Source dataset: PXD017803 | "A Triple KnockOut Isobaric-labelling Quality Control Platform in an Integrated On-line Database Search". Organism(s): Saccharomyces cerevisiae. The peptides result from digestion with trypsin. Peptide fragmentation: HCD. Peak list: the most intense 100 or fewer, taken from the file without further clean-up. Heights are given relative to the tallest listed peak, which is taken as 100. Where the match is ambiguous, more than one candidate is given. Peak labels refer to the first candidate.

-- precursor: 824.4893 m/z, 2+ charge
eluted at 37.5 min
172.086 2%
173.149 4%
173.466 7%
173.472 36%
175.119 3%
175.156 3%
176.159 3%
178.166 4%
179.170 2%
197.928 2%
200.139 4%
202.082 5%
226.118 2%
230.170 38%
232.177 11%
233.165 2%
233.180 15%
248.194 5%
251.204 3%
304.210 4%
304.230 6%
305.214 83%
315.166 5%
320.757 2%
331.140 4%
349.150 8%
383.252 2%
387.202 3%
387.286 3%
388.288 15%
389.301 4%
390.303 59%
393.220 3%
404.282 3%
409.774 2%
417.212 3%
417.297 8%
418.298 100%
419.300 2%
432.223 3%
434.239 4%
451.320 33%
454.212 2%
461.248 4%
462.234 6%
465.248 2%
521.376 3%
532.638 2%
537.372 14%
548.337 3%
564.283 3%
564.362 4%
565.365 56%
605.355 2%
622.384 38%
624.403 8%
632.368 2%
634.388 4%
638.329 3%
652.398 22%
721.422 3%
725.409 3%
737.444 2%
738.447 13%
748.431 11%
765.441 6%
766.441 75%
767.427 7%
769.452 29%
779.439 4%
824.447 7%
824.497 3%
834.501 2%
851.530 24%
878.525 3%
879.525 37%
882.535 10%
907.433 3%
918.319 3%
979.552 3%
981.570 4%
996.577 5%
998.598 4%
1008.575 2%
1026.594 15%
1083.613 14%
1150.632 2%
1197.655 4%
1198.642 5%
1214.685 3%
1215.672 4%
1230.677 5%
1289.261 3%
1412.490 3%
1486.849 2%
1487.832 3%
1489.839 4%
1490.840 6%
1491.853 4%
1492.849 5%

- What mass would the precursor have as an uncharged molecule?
  1646.964 Da, obtained as 2 × (m/z − 1.00728).

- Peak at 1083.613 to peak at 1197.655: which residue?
  The interval measures 114.042 and matches asparagine (N), residue mass 114.043.

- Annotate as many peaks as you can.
  202.082 = int. SN | 305.214 = whole tag | 315.166 = int. SNL | 331.140 = int. FSN-H2O | 349.150 = int. FSN | 390.303 = a1 | 418.298 = b1 | 419.300 = b1 isotope | 432.223 = int. NLFG | 451.320 = y1 | 462.234 = int. FSNL | 537.372 = a2 | 548.337 = y2-NH3 | 565.365 = b2 | 605.355 = y3-NH3 | 622.384 = y3 | 624.403 = a3 | 634.388 = b3-H2O | 652.398 = b3 | 738.447 = a4 | 748.431 = b4-H2O | 766.441 = b4 | 769.452 = y4 | 824.497 = precursor++ | 851.530 = a5 | 879.525 = b5 | 882.535 = y5 | 979.552 = y6-NH3 | 996.577 = y6 | 998.598 = a6 | 1008.575 = b6-H2O | 1026.594 = b6 | 1083.613 = b7 | 1197.655 = b8 | 1198.642 = b8 isotope | 1230.677 = y8

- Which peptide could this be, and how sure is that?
  1) [+304.2054]-LFSNLFGNK[+304.2054] (confidence 0.99)

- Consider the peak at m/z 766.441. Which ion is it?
  The ion b4 accounts for m/z 766.441: the first 4 residues (LFSN), charge 1+.